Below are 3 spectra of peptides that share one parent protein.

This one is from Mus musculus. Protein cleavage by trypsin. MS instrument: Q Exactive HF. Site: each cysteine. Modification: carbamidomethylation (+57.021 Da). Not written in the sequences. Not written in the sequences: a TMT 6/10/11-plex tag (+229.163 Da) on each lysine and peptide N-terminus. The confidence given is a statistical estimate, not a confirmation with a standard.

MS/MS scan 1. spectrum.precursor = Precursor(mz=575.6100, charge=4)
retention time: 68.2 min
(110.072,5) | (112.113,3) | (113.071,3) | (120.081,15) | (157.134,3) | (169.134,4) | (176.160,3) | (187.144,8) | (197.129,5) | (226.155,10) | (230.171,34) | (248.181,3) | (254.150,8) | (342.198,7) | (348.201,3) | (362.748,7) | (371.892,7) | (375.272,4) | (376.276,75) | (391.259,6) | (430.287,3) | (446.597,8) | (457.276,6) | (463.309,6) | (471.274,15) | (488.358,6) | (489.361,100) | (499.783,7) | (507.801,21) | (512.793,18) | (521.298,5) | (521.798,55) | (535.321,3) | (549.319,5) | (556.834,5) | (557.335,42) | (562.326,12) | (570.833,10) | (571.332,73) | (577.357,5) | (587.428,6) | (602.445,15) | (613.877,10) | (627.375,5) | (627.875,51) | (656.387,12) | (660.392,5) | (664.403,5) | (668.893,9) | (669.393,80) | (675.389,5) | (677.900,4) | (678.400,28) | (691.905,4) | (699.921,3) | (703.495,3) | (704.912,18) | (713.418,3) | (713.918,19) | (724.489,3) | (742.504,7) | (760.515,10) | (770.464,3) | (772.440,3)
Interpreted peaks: immonium H = 110.072 | whole tag = 230.171 | b5+++ = 348.201 | b2++ = 362.748 | y1 = 376.276 | b3++ = 391.259 | b4++ = 471.274 | y2 = 489.361 | b5-H2O++ = 512.793 | b5++ = 521.798 | b6-H2O++ = 562.326 | b6++ = 571.332 | b1 = 587.428 | y3 = 602.445 | b7++ = 627.875 | b8-H2O++ = 669.393 | b8++ = 678.400 | y4 = 703.495 | b9-H2O++ = 704.912 | b9++ = 713.918 | b2 = 724.489 | y5-H2O = 742.504 | y5 = 760.515 | b10++ = 770.464
Potential peptides: {"KHGCTVLTALGTILK": "near certain"}

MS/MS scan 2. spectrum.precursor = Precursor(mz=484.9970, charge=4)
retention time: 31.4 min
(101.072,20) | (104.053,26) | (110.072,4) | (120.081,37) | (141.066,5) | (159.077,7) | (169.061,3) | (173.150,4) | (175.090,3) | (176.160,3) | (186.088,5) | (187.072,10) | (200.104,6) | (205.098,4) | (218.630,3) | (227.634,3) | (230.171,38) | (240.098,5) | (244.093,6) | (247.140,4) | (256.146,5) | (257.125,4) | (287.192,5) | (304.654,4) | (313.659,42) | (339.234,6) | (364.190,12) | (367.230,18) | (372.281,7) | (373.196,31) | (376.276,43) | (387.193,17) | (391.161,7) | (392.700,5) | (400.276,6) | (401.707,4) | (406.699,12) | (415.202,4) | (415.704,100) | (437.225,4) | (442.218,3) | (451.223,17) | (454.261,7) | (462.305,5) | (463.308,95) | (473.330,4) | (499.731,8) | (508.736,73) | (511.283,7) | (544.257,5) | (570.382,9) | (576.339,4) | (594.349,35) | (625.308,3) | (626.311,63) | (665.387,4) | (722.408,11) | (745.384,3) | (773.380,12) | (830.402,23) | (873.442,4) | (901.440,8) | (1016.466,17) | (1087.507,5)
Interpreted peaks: immonium Q = 101.072 | immonium M = 104.053 | immonium H = 110.072 | immonium F = 120.081 | internal AD-CO = 159.077 | internal QG = 186.088 | internal AD = 187.072 | internal AQ = 200.104 | internal FG = 205.098 | b2-H2O++ = 218.630 | b2++ = 227.634 | whole tag = 230.171 | internal GAD = 244.093 | b3-H2O++ = 247.140 | b3++ = 256.146 | internal AQG = 257.125 | b4-H2O++ = 304.654 | b4++ = 313.659 | a1 = 339.234 | b1 = 367.230 | y1 = 376.276 | b5++ = 387.193 | internal DFGA = 391.161 | b6-H2O++ = 406.699 | b6++ = 415.704 | b7-H2O++ = 442.218 | b7++ = 451.223 | b2 = 454.261 | y2 = 463.308 | b8-H2O++ = 499.731 | b8++ = 508.736 | b3 = 511.283 | b9++ = 544.257 | y3-H2O = 576.339 | y3 = 594.349 | b4 = 626.311 | y4 = 665.387 | y5 = 722.408 | a5 = 745.384 | b5 = 773.380 | b6 = 830.402 | a7 = 873.442 | b7 = 901.440 | b8 = 1016.466 | b9 = 1087.507
Potential peptides: {"HSGDFGADAQGAMSK": "near certain"}

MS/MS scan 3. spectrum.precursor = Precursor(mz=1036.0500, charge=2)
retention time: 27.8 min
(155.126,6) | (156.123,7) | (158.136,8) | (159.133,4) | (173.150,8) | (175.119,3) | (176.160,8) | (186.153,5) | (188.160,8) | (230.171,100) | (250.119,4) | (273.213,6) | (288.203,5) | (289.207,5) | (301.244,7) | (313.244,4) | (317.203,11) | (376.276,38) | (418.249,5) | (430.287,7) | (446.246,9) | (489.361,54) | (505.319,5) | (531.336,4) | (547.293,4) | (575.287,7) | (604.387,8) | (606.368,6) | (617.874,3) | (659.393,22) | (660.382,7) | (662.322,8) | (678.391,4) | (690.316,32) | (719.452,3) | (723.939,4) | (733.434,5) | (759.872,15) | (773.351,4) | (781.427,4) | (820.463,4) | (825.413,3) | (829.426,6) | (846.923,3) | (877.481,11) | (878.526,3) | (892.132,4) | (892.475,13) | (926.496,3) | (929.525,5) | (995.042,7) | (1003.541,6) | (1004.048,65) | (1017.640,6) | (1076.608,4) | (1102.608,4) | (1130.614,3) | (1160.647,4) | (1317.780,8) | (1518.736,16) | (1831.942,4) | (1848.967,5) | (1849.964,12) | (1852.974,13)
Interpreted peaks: whole tag = 230.171 | a1 = 289.207 | b1 = 317.203 | y1 = 376.276 | a2 = 418.249 | b2 = 446.246 | y2 = 489.361 | a3 = 547.293 | b3 = 575.287 | y3 = 604.387 | y7++ = 617.874 | a4 = 662.322 | b4 = 690.316 | y4 = 733.434 | b5-CH4SO = 773.351 | y5 = 820.463 | y6 = 877.481 | precursor-CH4SO++ = 1004.048 | b6-CH4SO = 1130.614 | y8-CH4SO = 1317.780 | b10-CH4SO = 1518.736
Potential peptides: {"SEEDM[Oxidation]KGSEDLK": "near certain"}

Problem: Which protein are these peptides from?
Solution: Myoglobin (Mb, P04247).

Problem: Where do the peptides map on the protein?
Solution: SEEDMKGSEDLK (52-63), KHGCTVLTALGTILK (64-78), HSGDFGADAQGAMSK (120-134).

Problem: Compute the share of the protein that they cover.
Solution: 27% of the sequence (42 out of 154 residues).